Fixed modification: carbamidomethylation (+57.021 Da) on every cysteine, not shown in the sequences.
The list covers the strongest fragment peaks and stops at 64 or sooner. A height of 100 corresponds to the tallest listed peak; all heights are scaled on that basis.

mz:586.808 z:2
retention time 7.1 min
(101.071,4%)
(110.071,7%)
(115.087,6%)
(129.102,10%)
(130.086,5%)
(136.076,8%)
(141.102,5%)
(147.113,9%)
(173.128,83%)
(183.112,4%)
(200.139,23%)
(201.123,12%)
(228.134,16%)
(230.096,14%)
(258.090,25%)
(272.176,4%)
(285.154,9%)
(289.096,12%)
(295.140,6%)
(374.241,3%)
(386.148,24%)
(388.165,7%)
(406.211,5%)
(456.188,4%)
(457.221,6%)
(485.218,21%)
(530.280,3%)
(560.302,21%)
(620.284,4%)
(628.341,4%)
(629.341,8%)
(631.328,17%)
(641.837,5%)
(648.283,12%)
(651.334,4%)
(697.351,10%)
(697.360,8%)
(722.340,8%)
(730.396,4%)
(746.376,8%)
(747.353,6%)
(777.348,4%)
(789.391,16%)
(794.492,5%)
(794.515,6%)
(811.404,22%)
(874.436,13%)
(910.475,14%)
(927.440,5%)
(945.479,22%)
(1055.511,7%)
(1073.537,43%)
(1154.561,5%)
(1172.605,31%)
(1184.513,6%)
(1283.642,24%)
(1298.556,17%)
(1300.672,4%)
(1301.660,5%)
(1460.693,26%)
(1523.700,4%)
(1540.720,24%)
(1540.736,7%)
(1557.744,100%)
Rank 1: NLGVSAPQMQK [0.90]
Modified residues: none
Theoretical neutral mass: 1171.6019 Da
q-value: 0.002
Observed mass: 1171.601 Da
Order not fixed by the main ion series: N1-L2, S5-A6, P7-Q8, M9-Q10
What each peak is: 1172.605 -> prec, 200.139 -> a2, 945.479 -> y9, 631.328 -> y5, 789.391 -> y7, 228.134 -> b2, 129.102 -> y1-H2O, 285.154 -> b3, 147.113 -> y1, 406.211 -> y3, 130.086 -> y1-NH3, 101.071 -> imm(Q)

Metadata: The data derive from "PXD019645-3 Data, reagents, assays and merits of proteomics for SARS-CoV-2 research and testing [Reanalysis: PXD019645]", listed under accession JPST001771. Sample conditions: material: cells. Cleavage enzyme: trypsin. MS instrument: Orbitrap Fusion Lumos.